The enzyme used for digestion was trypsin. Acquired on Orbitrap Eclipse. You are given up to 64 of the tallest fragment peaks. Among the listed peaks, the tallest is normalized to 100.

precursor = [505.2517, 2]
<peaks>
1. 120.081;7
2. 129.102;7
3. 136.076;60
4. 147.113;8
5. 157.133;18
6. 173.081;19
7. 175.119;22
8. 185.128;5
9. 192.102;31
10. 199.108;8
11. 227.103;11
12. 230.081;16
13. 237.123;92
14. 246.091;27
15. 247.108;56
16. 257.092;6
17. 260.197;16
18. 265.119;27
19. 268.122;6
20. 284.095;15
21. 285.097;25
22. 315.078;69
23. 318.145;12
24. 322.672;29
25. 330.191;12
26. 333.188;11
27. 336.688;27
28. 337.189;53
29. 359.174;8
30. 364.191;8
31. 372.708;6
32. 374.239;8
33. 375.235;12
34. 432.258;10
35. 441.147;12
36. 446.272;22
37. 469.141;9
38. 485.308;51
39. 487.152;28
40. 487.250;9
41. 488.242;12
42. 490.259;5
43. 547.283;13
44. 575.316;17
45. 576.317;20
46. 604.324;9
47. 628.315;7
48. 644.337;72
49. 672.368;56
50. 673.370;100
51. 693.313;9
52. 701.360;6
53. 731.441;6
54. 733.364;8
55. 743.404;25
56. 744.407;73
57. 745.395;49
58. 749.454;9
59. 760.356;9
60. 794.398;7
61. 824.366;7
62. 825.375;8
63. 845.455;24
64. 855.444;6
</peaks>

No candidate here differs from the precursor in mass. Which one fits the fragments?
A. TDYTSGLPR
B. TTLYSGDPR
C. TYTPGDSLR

C, i.e. TYTPGDSLR. Totals of matched b and y ions: 1 for A, 1 for B and 7 for C.

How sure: very strong, 99%
Assignments:
| m/z | ion |
|---|---|
| 136.08 | Imm-Y |
| 175.12 | y1 |
| 237.12 | a2 |
| 247.11 | b2-H2O |
| 265.12 | b2 |
| 322.67 | y6++ |
| 364.19 | y7-H2O++ |
| 375.24 | y3 |
| 490.26 | y4 |
| 547.28 | y5 |
| 644.34 | y6 |
Probable co-eluting peptide: YTAPEISAR, 2+, precursor 504.26. Ions: y3 333.19, y4 446.27, y5 575.32, y6 672.37, y7 743.40